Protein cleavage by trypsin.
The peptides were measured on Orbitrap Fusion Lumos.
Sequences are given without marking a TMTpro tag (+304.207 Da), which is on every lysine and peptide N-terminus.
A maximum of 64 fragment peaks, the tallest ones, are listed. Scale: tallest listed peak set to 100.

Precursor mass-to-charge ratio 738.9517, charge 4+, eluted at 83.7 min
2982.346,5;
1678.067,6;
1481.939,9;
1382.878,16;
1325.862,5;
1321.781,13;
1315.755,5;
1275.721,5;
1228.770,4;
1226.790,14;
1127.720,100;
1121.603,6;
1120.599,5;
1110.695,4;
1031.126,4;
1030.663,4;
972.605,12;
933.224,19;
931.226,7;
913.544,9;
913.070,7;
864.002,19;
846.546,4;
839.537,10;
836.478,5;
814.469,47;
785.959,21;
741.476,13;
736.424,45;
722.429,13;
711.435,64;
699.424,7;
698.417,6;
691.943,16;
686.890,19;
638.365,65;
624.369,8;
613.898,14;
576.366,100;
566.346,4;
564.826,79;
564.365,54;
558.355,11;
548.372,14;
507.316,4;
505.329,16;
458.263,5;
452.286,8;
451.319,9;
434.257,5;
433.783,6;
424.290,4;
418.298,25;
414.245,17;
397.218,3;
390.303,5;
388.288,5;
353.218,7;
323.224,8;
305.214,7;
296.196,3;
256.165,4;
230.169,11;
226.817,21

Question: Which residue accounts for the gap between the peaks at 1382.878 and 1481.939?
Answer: The match is valine (V): gap 99.061, residue mass 99.068.

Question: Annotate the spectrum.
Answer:
| m/z | ion |
|---|---|
| 256.165 | internal-VVG |
| 296.196 | internal-PVV |
| 305.214 | tag ion |
| 353.218 | internal-PVVG |
| 397.218 | y4-NH3 |
| 414.245 | y4 |
| 433.783 | b2 2+ |
| 434.257 | b1 |
| 452.286 | internal-PVVGV |
| 507.316 | b3 2+ |
| 564.365 | y8 2+ |
| 564.826 | b4 2+ |
| 613.898 | y9 2+ |
| 638.365 | b5 2+ |
| 686.890 | b6 2+ |
| 691.943 | y11 2+ |
| 736.424 | b7 2+ |
| 741.476 | y12 2+ |
| 785.959 | b8 2+ |
| 814.469 | b9 2+ |
| 839.537 | y14 2+ |
| 846.546 | y5 |
| 864.002 | b10 2+ |
| 913.070 | y15 2+ |
| 913.544 | b11 2+ |
| 1030.663 | y7 |
| 1110.695 | y8-NH3 |
| 1127.720 | y8 |
| 1226.790 | y9 |
| 1275.721 | b5 |
| 1325.862 | y10 |
| 1382.878 | y11 |
| 1481.939 | y12 |
| 1678.067 | y14 |

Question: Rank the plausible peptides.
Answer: {"EKFDFPVVGVVPAIKPAAR": "99%"}

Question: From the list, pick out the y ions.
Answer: y4, y5, y7, y8, y9, y10, y11, y12, y14 and y15.

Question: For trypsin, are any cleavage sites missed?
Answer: Uncut after K2; total 1.

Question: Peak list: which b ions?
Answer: b1, b2, b3, b4, b5, b6, b7, b8, b9, b10 and b11.

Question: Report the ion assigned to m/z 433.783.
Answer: The identity of the m/z 433.783 peak is b2 2+: the first 2 residues (EK), charge 2+.